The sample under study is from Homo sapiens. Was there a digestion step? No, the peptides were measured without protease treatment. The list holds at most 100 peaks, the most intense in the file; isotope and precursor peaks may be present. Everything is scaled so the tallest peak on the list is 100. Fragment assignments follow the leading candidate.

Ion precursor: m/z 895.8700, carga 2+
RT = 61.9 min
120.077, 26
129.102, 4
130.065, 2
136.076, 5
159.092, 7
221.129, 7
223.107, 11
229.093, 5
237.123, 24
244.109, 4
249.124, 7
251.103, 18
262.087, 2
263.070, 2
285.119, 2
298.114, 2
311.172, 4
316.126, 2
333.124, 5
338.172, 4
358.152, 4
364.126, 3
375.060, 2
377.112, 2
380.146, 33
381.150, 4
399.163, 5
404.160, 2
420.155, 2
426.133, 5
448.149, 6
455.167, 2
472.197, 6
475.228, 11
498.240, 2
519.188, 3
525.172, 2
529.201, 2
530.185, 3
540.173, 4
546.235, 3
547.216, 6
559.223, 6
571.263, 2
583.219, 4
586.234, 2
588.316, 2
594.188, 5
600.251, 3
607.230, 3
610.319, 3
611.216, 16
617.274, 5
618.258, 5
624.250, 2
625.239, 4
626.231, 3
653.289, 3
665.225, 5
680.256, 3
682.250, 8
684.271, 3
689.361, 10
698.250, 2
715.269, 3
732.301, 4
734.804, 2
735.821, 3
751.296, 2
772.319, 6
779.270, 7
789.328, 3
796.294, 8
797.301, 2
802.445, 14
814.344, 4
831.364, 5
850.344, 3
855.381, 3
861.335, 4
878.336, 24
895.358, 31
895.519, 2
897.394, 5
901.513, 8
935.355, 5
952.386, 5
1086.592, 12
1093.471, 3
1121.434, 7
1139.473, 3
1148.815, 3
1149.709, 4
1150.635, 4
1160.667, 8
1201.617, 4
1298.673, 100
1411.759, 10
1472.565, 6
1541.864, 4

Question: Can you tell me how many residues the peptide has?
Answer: Number of residues: 16.

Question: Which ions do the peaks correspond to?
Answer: 237.12 y2+ | 338.17 y3+ | 653.29 y6+ | 426.13 b3+ | 540.17 b4+ | 611.22 b5+ | 682.25 b6+ | 796.29 b7+ | 952.39 b9+ | 547.22 b5-CH4SO+ | 594.19 b5-NH3+ | 665.23 b6-NH3+ | 779.27 b7-NH3+ | 831.36 b8-CH4SO+ | 878.34 b8-NH3+ | 935.36 b9-NH3+ | 1121.43 b10-NH3+ | 251.10 a2+ | 583.22 a5+ | 298.11 int(NNS-H2O) | 316.13 int(NNS) | 333.12 int(M(ox)NA) | 358.15 int(GWN) | 377.11 int(DM(ox)N) | 404.16 int(M(ox)NAA) | 448.15 int(DM(ox)NA) | 472.20 int(GWNN) | 136.08 immonium Y | 159.09 immonium W | 797.30 b7+ isotope

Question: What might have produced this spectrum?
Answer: {"YDM(ox)NAANVGWNNSTFA": 0.99}

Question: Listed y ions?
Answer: y2, y3 and y6.

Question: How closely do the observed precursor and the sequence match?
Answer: Referenced to the computed m/z of 895.8756, the error is -6.2 ppm.

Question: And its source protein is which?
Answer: Macrophage migration inhibitory factor (MIF, P14174), residues 100 to 115.

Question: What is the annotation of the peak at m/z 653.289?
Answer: The peak at m/z 653.289 belongs to y6+, i.e. the last 6 residues (NNSTFA), charge 1+.